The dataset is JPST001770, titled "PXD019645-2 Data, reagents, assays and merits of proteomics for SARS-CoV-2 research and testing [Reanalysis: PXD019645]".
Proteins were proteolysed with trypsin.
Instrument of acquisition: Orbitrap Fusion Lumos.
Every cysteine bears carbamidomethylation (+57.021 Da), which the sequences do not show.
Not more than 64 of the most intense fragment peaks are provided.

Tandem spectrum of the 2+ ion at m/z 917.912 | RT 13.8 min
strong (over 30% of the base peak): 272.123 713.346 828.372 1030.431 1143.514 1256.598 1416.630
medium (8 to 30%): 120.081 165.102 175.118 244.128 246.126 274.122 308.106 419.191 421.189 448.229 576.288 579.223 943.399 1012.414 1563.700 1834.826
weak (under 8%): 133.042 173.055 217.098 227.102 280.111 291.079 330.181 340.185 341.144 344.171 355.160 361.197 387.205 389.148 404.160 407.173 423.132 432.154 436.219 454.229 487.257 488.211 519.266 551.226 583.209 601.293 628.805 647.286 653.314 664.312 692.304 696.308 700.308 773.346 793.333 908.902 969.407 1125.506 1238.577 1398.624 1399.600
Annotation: y(9) 1030.431 | y(6) 713.346 | y(10) 1143.514 | b(3) 272.123 | y(11) 1256.598 | y(12) 1416.630 | y(7) 828.372 | y(13) 1563.700 | y(5) 576.288 | FC internal 308.106 | y(8) 943.399 | Imm-F 120.081 | a(3) 244.128 | y(1) 175.118 | FCL internal 421.189 | y(9)-H2O 1012.414 | y(3) 448.229 | b(4) 419.191 | CL internal 274.122 | CL-CO internal 246.126 | b(5) 579.223 | y(10)-H2O 1125.506 | y(4) 519.266 | b(2) 173.055 | y(11)-H2O 1238.577 | a(5) 551.226 | y(2) 361.197 | y(11)++ 628.805 | CLL internal 387.205 | b(6) 692.304 | a(6) 664.312 | y(12)-NH3 1399.600 | Imm-C(cam) 133.042 | FC-CO internal 280.111 | y(12)-NH3++ 700.308 | VFC internal 407.173 | y(12)-H2O 1398.624 | y(13)-H2O++ 773.346 | y(2)-NH3 344.171 | p-H2O++ 908.902
Best hit: DGVFCLLSDDHGASWR, 99%
Modifications: only the fixed ones
Chemical formula: C79H115N23O26S
Monoisotopic mass: 1833.8104 Da
Matched intensity: 89%
Bonds covered: 14 of 15
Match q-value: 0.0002
Residues the ladder does not order: D1-G2